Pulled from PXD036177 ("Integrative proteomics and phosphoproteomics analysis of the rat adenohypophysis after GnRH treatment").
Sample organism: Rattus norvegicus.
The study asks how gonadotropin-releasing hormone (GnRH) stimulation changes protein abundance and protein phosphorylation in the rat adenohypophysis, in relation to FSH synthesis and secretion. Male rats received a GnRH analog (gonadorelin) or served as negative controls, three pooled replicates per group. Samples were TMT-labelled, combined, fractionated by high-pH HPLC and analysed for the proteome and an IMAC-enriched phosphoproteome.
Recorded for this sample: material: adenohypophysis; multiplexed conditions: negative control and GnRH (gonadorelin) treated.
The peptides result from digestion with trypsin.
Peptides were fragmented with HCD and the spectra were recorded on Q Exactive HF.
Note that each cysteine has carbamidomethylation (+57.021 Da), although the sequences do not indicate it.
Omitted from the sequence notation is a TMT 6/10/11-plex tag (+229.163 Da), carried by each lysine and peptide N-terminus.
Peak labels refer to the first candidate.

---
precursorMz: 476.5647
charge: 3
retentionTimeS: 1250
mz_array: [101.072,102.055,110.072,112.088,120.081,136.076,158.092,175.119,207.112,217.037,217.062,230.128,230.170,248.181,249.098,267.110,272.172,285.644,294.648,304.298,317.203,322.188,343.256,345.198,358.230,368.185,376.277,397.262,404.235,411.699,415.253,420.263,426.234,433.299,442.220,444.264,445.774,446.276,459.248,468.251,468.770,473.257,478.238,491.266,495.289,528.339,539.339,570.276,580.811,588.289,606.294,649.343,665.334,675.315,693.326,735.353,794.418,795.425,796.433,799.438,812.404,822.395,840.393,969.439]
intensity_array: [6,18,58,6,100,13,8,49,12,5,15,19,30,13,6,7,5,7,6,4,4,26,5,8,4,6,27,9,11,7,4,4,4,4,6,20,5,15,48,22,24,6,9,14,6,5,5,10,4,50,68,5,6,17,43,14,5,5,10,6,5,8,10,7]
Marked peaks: 175.119 y1; 322.188 y2; 459.248 y3; 230.128 y3(2+); 588.289 y4; 294.648 y4(2+); 735.353 y5; 368.185 y5(2+); 822.395 y6; 411.699 y6(2+); 317.203 b1; 404.235 b2; 491.266 b3; 606.294 b4; 693.326 b5; 840.393 b6; 969.439 b7; 158.092 y1-NH3; 442.220 y3-NH3; 570.276 y4-H2O; 285.644 y4-H2O(2+); 473.257 b3-H2O; 675.315 b5-H2O; 665.334 a5; 812.404 a6; 249.098 internal-EH-H2O; 267.110 internal-EH; 102.055 imm E; 110.072 imm H; 112.088 imm R-NH3; 120.081 imm F; 230.170 cleaved tag
Ranking:
#1 SSSDSFEHFR - 99%
Mods: only the fixed ones | Error: +3.0 ppm | Matched intensity: 70% | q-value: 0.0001 | Observed mass: 1426.672 Da | Order taken from the database: none